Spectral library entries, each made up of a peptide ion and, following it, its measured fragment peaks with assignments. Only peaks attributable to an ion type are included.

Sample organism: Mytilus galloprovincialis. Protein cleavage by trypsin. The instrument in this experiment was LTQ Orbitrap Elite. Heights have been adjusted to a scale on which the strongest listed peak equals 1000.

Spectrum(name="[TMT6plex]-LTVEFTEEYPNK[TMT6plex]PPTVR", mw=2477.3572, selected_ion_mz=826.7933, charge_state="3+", msms=[(102.054, 112, "imm E"), (120.080, 179, "imm F"), (136.076, 200, "imm Y"), (175.119, 171, "y1"), (201.122, 78, "int TV"), (230.170, 1000, "cleaved tag"), (249.122, 49, "int FT"), (315.258, 157, "a1"), (343.254, 231, "b1"), (444.302, 183, "b2"), (543.370, 272, "b3"), (552.312, 125, "y5-NH3"), (569.337, 375, "y5"), (644.415, 143, "a4"), (672.412, 448, "b4"), (791.486, 95, "a5"), (819.477, 265, "b5"), (902.513, 52, "b6-H2O"), (920.523, 172, "b6"), (1040.633, 134, "y7"), (1049.570, 256, "b7"), (1137.695, 979, "y8"), (1150.613, 77, "a8"), (1178.614, 543, "b8"), (1300.744, 149, "y9"), (1341.660, 134, "b9"), (1429.792, 156, "y10")])
Posterior probability: 99%

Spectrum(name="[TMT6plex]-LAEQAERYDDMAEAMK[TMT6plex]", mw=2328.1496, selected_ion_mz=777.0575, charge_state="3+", msms=[(104.053, 60, "imm M"), (136.076, 168, "imm Y"), (230.170, 1000, "cleaved tag"), (315.259, 133, "a1"), (343.255, 193, "b1"), (376.276, 397, "y1"), (414.292, 87, "b2"), (507.316, 158, "y2"), (543.332, 188, "b3"), (578.354, 272, "y3"), (671.393, 246, "b4"), (707.396, 214, "y4"), (742.428, 175, "b5"), (843.475, 85, "a6"), (871.471, 208, "b6"), (909.470, 284, "y6"), (1010.545, 207, "b7-NH3"), (1024.495, 235, "y7"), (1139.524, 107, "y8"), (1302.589, 120, "y9"), (1403.655, 69, "b10-NH3"), (1420.687, 109, "b10"), (1570.701, 79, "y11-NH3")])
Posterior probability: 99%

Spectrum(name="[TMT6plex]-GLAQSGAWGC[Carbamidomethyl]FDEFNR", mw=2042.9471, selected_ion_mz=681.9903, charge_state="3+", msms=[(101.071, 69, "imm Q"), (102.055, 76, "imm E"), (120.081, 360, "imm F"), (133.043, 163, "imm C(cam)"), (159.092, 1000, "imm W"), (175.119, 223, "y1"), (218.060, 73, "int GC[Carbamidomethyl]"), (230.170, 237, "cleaved tag"), (245.077, 53, "int DE"), (263.103, 57, "int FD"), (272.136, 96, "y2-NH3"), (287.191, 121, "b1"), (289.162, 55, "y2"), (372.281, 97, "a2"), (400.276, 405, "b2"), (419.204, 57, "y3-NH3"), (436.230, 146, "y3"), (443.318, 84, "a3"), (471.312, 563, "b3"), (565.273, 360, "y4"), (571.375, 58, "a4"), (599.372, 393, "b4"), (658.408, 72, "a5"), (668.389, 59, "b5-H2O"), (680.300, 307, "y5"), (686.402, 228, "b5"), (725.418, 85, "b6-H2O"), (743.425, 610, "b6"), (786.467, 497, "a7"), (814.461, 597, "b7"), (827.369, 247, "y6"), (987.401, 182, "y7"), (1044.420, 877, "y8"), (1230.496, 259, "y9")])
Posterior probability: 99%

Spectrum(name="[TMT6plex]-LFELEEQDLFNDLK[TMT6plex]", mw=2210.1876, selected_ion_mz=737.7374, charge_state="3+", msms=[(120.081, 620, "imm F"), (230.169, 793, "cleaved tag"), (376.275, 1000, "y1"), (619.363, 642, "b3"), (718.428, 702, "y4"), (732.450, 823, "b4"), (861.489, 716, "b5"), (990.535, 610, "b6"), (1233.612, 849, "b8")])
Posterior probability: 99%